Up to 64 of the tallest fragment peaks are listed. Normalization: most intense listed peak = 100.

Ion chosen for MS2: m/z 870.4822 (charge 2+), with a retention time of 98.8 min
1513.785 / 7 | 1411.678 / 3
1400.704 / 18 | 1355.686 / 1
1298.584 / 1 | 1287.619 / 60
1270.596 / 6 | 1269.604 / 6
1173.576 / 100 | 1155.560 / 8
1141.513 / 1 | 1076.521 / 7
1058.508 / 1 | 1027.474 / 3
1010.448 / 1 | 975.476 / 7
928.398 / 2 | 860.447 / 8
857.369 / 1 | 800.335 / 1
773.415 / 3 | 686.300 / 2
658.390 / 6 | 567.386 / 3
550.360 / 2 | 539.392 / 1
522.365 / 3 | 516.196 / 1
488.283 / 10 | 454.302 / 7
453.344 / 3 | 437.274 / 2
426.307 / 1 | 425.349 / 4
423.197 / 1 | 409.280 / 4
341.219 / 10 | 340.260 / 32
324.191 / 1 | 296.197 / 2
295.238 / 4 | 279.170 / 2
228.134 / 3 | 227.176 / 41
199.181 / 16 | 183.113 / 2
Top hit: ILLINPTDSDAVGNAVK
Conf.: 0.99
Monoisotopic mass: 1738.9465 Da
Error: +1.9 ppm
Share of listed intensity explained: 91%
Bonds covered: 10 of 16
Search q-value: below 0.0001
Observed mass: 1738.950 Da
Matched peaks: 199.181 = a2+, 227.176 = b2+, 228.134 = internal IN, 340.260 = b3+, 341.219 = internal LIN, 425.349 = a4+, 453.344 = b4+, 454.302 = internal LLIN, 488.283 = y5+, 516.196 = internal PTDSD, 539.392 = a5+, 550.360 = b5-NH3+, 567.386 = b5+, 658.390 = y7+, 773.415 = y8+, 860.447 = y9+, 975.476 = y10+, 1058.508 = y11-H2O+, 1076.521 = y11+, 1155.560 = y12-H2O+, 1173.576 = y12+, 1269.604 = y13-H2O+, 1270.596 = y13-NH3+, 1287.619 = y13+, 1400.704 = y14+, 1513.785 = y15+

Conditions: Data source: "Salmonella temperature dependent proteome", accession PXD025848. Sample origin: Salmonella enterica subsp. enterica serovar Typhimurium str. 14028S. Conditions of this sample: strain: 14028s (NCTC 12023); genotype: wild type; material: whole cell lysate; treatment: growth temperature 20 °C; medium: LB medium. The digest was prepared with trypsin. Instrument: Q Exactive.